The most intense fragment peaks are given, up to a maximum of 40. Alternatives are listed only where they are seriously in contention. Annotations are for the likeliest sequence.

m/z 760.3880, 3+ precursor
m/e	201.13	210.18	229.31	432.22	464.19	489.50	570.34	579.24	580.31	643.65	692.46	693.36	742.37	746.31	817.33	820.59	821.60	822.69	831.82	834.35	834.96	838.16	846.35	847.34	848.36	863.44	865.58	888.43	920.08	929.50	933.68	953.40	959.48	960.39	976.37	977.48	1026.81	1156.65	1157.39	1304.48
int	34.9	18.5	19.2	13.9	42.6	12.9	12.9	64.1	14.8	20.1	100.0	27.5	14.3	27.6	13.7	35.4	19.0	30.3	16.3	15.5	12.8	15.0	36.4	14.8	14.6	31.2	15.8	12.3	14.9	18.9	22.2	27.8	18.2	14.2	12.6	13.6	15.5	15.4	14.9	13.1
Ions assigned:
464.19 y4+
579.24 y5+
692.46 y6+
863.44 y7+
432.22 y7++
976.37 y8+
831.82 y14++
229.31 b2+
838.16 b7+
1156.65 b10+
846.35 y7-NH3+
959.48 y8-NH3+
822.69 y14-H2O++
201.13 a2+
580.31 y5+ 13C
693.36 y6+ 13C
847.34 y7-NH3+ 13C
960.39 y8-NH3+ 13C
Plausible peptides:
- DLFNKGYNFGFLK(+43.01)IDSTTR [probable]
PTMs: carbamylation on K13
Explained intensity: 57%
Bonds covered: 9 of 18
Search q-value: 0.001
From protein: Probable voltage-dependent anion-selective channel (vdac-1, Q21752)
Protein positions: 15-33
Taxon: Caenorhabditis elegans

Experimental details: In terms of species, the sample is from Caenorhabditis elegans. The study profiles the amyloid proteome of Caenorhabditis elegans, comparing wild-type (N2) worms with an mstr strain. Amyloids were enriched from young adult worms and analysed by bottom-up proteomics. The sample: strain: N2; genotype: wild type; material: whole worms; time: young adult; extract: amyloid enrichment (water-recovered, NaCl-precipitated insoluble fraction). The proteins were cleaved with trypsin. Mass spectrometer Orbitrap Fusion Lumos, fragmentation HCD. Fragment masses are of low resolution, good to about 0.5 m/z.